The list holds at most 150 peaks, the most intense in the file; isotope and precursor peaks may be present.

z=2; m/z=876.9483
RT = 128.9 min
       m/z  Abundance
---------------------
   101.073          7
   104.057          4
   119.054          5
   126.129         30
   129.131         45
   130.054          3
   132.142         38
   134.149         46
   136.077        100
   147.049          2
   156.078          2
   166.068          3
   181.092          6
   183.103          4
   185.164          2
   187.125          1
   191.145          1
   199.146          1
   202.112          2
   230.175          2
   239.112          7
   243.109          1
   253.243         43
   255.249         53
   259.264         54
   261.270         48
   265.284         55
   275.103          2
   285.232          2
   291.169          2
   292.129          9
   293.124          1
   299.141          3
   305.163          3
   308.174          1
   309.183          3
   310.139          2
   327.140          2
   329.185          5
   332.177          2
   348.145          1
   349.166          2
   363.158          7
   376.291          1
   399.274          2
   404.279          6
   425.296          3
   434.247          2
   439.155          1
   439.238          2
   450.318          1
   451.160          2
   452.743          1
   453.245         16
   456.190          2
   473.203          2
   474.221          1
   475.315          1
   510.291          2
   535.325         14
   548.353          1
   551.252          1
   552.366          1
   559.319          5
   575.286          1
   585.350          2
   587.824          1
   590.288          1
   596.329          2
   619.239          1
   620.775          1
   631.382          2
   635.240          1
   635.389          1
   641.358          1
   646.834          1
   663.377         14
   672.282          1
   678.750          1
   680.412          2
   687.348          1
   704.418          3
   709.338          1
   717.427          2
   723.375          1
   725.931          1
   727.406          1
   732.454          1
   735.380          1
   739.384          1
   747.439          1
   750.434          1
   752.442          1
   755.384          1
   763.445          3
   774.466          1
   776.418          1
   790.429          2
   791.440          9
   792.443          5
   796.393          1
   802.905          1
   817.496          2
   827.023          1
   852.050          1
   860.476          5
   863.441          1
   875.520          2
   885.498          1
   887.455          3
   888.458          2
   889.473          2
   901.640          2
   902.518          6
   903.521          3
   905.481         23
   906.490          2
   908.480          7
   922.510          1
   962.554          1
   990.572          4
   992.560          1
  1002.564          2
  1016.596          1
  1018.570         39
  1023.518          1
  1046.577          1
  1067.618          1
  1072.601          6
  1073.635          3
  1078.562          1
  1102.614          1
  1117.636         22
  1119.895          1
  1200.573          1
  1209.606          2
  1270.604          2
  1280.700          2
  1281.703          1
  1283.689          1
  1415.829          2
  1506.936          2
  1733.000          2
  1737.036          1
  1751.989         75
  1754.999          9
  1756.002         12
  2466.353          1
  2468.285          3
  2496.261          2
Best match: (tmtpro)-VMQQNLVYYQY
Match confidence: 99%
PTMs: a TMTpro tag on the N-terminus; Molecular formula: C75[13C]7H122N16[15N]2O22S; Calculated monoisotopic mass: 1751.8877 Da; Mass error: -3.2 ppm; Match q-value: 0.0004; Neutral mass: 1751.882 Da; Order not shown by the fragments: Q10-Y11
Assigned peaks:
y2: 310.139
y3: 473.203
b1: 404.279
b2: 535.325
b3: 663.377
b4: 791.440
b5: 905.481
b6: 1018.570
b7: 1117.636
b8: 1280.700
y2-H2O: 292.129
y4-NH3: 619.239
a1: 376.291
a3: 635.389
a4: 763.445
a6: 990.572
immonium Y: 136.077
reporter ion: 126.129
reporter ion: 129.131
reporter ion: 132.142
reporter ion: 134.149
b4 iso1: 792.443
b5 iso1: 906.490
b8 iso1: 1281.703

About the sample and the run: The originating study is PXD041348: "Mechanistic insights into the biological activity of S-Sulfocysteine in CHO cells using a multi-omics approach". The sample is from Cricetulus griseus. The sample: run type: fraction series; strain: CHO-K1 GS; material: cells; extract: tryptic peptides, high pH reversed-phase fraction; fraction: fraction 3. The sample was digested using trypsin. Source instrument: timsTOF Pro.